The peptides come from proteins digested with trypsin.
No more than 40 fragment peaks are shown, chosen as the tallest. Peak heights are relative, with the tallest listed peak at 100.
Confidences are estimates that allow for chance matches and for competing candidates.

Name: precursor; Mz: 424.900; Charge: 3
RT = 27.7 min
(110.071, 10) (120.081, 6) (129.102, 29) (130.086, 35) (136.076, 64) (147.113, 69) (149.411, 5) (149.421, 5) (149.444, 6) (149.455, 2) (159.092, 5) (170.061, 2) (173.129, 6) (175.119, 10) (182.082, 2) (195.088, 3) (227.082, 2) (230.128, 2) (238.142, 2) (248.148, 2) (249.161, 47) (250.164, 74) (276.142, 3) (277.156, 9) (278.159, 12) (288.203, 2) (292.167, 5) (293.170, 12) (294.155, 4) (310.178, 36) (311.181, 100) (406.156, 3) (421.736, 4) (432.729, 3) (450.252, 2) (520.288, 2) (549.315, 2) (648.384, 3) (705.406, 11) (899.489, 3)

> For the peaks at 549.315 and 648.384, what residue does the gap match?
The gap is 99.069, which matches valine (V), residue mass 99.068.

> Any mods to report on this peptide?
No, nothing to report.

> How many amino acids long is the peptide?
Number of residues: 11.

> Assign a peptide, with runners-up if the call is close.
IYPGHGVQFVR 99%

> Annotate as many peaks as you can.
175.119 -> y1, 549.315 -> y4, 648.384 -> y5, 705.406 -> y6, 421.736 -> y7^2+, 899.489 -> y8, 277.156 -> b2, 249.161 -> a2, 294.155 -> int(HGV), 110.071 -> immonium H, 120.081 -> immonium F, 136.076 -> immonium Y

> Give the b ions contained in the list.
b2.

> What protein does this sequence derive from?
Probable ribosome biogenesis protein RLP24 (RpL24-like, Q9VGN9), residues 13 to 23.

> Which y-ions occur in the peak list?
y1, y4, y5, y6, y7 and y8.